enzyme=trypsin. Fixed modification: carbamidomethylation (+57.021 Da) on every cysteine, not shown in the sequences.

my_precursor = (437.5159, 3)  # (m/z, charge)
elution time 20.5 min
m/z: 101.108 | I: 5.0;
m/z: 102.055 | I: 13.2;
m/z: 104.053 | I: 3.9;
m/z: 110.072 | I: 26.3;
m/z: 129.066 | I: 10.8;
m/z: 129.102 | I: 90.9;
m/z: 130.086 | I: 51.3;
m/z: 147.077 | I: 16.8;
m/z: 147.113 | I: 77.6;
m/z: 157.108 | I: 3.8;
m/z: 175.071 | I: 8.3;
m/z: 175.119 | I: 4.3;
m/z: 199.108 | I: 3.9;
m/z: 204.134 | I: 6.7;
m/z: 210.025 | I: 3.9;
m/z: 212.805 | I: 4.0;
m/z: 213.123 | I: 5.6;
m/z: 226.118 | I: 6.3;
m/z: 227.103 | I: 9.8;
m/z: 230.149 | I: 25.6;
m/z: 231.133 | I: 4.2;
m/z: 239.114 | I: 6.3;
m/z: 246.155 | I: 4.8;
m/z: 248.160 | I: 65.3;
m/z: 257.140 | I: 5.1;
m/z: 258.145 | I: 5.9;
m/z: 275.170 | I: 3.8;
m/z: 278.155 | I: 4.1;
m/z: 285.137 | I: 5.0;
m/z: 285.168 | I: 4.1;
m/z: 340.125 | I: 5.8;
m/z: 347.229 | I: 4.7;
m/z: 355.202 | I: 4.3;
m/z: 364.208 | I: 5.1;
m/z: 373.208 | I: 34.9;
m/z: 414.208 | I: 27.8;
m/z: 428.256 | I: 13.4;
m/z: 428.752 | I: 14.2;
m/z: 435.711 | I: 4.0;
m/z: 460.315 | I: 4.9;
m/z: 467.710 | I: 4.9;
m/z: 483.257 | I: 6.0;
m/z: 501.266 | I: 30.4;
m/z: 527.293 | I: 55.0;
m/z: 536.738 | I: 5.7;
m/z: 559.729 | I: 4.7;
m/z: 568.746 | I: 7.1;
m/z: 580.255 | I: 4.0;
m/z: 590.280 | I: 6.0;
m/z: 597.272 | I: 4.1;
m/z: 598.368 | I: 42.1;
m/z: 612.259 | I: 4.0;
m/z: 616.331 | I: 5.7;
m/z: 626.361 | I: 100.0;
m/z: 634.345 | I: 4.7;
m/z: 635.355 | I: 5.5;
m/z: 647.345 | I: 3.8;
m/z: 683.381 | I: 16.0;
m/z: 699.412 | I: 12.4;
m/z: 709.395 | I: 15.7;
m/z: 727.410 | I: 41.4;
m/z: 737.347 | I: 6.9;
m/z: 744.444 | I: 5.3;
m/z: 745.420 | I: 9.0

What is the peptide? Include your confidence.
SSSDHEATAM[Oxidation]MK (very likely); else SSSDHEATAMM[Oxidation]K (long shot)
Positional isomers that this scan does not fully resolve.

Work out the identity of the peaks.
147.113 = y1+ | 278.155 = y2+ | 597.272 = y5+ | 467.710 = y8++ | 568.746 = y10++ | 612.259 = y11++ | 175.071 = b2+ | 129.102 = y1-H2O+ | 130.086 = y1-NH3+ | 580.255 = y5-NH3+ | 435.711 = y8-CH4SO++ | 536.738 = y10-CH4SO++ | 559.729 = y10-H2O++ | 147.077 = a2+ | 340.125 = SDH internal | 101.108 = immonium K | 102.055 = immonium E | 104.053 = immonium M | 110.072 = immonium H
Likely co-fragmented peptide: RQELVTK (2+, m/z 437.26): 248.160 = y2+ | 285.168 = b2+ | 347.229 = y3+ | 414.208 = b3+ | 460.315 = y4+ | 527.293 = b4+ | 626.361 = b5+ | 727.410 = b6+